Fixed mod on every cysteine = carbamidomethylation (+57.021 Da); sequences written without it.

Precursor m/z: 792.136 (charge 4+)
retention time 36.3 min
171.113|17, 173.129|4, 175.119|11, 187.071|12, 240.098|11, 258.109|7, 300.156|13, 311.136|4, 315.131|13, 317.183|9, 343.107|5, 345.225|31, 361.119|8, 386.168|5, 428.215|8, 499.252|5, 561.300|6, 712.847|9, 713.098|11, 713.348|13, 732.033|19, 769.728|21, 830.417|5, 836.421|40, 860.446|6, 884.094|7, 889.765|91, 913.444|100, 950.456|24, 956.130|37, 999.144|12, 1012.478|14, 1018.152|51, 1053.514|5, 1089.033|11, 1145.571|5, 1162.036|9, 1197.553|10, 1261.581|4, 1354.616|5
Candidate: LGEQACEAIANEYSRLRSQEAVETDVAR, very likely
Molecular formula: C130H213N41O49S; Explained intensity: 81%; Observed mass: 3164.515 Da; Residues the ladder does not order: E7-A8, A10-Q19, A21-E23, T24-D25, V26-A27
Peak labels:
171.113|17 [b2], 173.129|4 [none], 175.119|11 [y1], 187.071|12 [int GE], 240.098|11 [int EQ-H2O], 258.109|7 [int EQ], 300.156|13 [b3], 311.136|4 [none], 315.131|13 [int GEQ], 317.183|9 [none], 343.107|5 [int ACE-H2O], 345.225|31 [y3], 361.119|8 [int ACE], 386.168|5 [int GEQA], 428.215|8 [b4], 499.252|5 [b5], 561.300|6 [y5], 712.847|9 [none], 713.098|11 [none], 713.348|13 [none], 732.033|19 [y19³⁺], 769.728|21 [y20³⁺], 830.417|5 [none], 836.421|40 [y22³⁺], 860.446|6 [y8], 884.094|7 [none], 889.765|91 [y23³⁺], 913.444|100 [y24³⁺], 950.456|24 [none], 956.130|37 [y25³⁺], 999.144|12 [y26³⁺], 1012.478|14 [none], 1018.152|51 [y27³⁺], 1053.514|5 [y18-NH3²⁺], 1089.033|11 [b19²⁺], 1145.571|5 [y20-NH3²⁺], 1162.036|9 [none], 1197.553|10 [none], 1261.581|4 [none], 1354.616|5 [none]

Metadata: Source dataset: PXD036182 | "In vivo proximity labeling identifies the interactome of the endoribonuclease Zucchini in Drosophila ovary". The sample comes from Drosophila melanogaster. Digest: trypsin. The instrument was Orbitrap Eclipse, and the fragmentation method was HCD.